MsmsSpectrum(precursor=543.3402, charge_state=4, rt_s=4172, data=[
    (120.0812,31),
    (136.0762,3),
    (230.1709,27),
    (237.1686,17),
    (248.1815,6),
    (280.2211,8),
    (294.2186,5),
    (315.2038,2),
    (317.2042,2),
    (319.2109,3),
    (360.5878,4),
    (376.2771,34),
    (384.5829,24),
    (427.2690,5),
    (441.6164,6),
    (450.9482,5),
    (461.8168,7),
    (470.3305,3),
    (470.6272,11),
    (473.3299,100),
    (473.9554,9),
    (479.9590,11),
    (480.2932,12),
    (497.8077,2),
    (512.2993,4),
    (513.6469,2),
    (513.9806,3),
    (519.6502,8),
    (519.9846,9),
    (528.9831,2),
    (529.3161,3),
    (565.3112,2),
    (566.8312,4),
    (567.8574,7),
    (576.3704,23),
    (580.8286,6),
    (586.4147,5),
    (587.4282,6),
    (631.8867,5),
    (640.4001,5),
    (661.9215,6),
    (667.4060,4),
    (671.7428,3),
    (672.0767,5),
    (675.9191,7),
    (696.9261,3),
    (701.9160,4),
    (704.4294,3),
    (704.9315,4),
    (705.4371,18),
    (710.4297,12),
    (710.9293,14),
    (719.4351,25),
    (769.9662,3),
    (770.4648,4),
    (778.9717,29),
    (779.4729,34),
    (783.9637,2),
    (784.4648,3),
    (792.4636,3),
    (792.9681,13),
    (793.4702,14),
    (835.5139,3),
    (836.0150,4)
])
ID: (tmt)-K(tmt)PVRPDQASFLPK(tmt)
Estimated probability: 0.99
PTMs: a TMT 6/10/11-plex tag on the N-terminus, a TMT 6/10/11-plex tag on K1 and a TMT 6/10/11-plex tag on K13 | Chemical formula: C92[13C]12H171N22[15N]3O24 | Theoretical neutral mass: 2169.3242 Da | Error: +3.4 ppm | Intensity explained: 67% | Organism: Mus musculus | Neutral mass: 2169.332 Da | Order not shown by the fragments: P2-R4, P5-D6
Fragment assignments: immonium F 120.08; tag ion 230.17; y(2) 2+ 237.17; b(1) 2+ 294.22; y(1) 376.28; b(6) 3+ 384.58; b(7) 3+ 427.27; b(8) 3+ 450.95; b(4)-NH3 2+ 461.82; b(4) 2+ 470.33; y(2) 473.33; b(9) 3+ 479.96; b(9) 3+ M+1 480.29; b(10) 3+ 528.98; b(10) 3+ M+1 529.32; PVRPD internal 565.31; b(6)-NH3 2+ 567.86; b(6) 2+ 576.37; y(3) 586.41; b(1) 587.43; b(7)-NH3 2+ 631.89; b(7) 2+ 640.40; b(8)-NH3 2+ 667.41; b(8) 2+ 675.92; b(9)-H2O 2+ 710.43; b(9)-H2O 2+ M+1 710.93; b(9) 2+ 719.44; b(10)-H2O 2+ 783.96; b(10)-H2O 2+ M+1 784.46; y(12) 2+ 792.46; b(10) 2+ 792.97; b(10) 2+ M+1 793.47

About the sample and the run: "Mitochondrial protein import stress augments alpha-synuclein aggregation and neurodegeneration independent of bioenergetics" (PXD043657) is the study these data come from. Species sampled: Mus musculus. Sample conditions: material: spinal cord, Triton X-100 insoluble fraction; extract: 0.5% Triton X-100 insoluble fraction. Proteins were digested with trypsin. The experiment used Orbitrap Fusion Lumos as its mass spectrometer.